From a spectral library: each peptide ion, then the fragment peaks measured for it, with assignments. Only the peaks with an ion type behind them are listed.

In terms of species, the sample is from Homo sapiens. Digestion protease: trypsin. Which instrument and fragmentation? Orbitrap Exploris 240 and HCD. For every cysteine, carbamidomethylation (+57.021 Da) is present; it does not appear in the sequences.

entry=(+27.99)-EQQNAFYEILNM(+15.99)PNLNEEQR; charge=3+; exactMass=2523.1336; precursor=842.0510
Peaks
158.045 9 [b1]; 228.135 6 [LN internal]; 262.085 4 [NM(+15.99) internal]
286.104 13 [b2]; 293.113 5 [YE internal]; 396.150 9 [b3-18]
473.181 5 [NM(+15.99)PN internal]; 500.247 24 [y8^2]; 511.179 7 [b4-17]
528.200 9 [b4]; 599.242 38 [b5]; 675.307 12 [y5]
746.310 10 [b6]; 788.390 7 [y6]; 999.483 100 [y8]
1260.576 7 [y10]
Match probability: 90%